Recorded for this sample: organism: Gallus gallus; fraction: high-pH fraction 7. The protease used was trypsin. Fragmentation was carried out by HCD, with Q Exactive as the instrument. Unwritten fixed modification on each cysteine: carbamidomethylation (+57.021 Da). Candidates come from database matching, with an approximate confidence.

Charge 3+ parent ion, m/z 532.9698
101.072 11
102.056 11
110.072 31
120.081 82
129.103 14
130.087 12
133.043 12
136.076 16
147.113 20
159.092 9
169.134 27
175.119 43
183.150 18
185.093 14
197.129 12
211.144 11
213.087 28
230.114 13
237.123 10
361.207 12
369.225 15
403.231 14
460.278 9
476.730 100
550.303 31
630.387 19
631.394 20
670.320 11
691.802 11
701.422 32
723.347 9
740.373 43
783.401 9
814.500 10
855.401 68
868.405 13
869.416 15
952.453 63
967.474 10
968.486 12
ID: TAGPQSQLLAGIVVDK - high
Calculated mass: 1595.8883 Da
Precursor mass error: -0.4 ppm
Matched intensity: 19%
Bond coverage: 8 of 15
Precursor neutral mass: 1595.888 Da
Order not shown by the fragments: T1-G3, P4-Q7, G11-I12, V14-D15
Fragment matches: 701.422 y7, 147.113 y1, 630.387 y6, 129.103 y1-18, 230.114 b3, 130.087 y1-17, 361.207 y3, 101.072 Q immonium, 670.320 b7, 814.500 y8, 783.401 b8, 460.278 y4